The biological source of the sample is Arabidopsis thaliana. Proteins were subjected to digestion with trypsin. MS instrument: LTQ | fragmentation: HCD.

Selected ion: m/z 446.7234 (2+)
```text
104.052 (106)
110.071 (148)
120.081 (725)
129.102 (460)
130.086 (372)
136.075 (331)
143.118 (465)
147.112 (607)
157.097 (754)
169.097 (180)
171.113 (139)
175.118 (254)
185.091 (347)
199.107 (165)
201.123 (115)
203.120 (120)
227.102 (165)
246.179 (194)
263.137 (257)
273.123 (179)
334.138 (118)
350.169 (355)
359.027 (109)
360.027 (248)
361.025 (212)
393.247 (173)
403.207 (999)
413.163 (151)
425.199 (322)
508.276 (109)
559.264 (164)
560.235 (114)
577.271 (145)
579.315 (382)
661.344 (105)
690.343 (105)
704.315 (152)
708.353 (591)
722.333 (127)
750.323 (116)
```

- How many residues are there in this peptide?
  Residue count: 8.

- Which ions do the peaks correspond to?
  147.112: y1 +K; 246.179: y2 +V; 393.247: y3 +F; 508.276: y4 +D; 579.315: y5 +A; 708.353: y6 +E; 403.207: y7++ +P; 185.091: b2 +SP; 129.102: y1-H2O; 130.086: y1-NH3; 690.343: y6-H2O; 157.097: a2; 199.107: internal-PE-CO; 227.102: internal-PE; 334.138: internal-ADF; 413.163: internal-PEAD; 560.235: internal-PEADF; 120.081: immonium F

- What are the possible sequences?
  SPEADFVK (confidence 99%)

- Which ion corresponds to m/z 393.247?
  The signal at m/z 393.247 corresponds to y3, namely the last 3 residues (FVK), charge 1+.

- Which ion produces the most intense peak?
  m/z 403.207 is y7++: the last 7 residues (PEADFVK), charge 2+.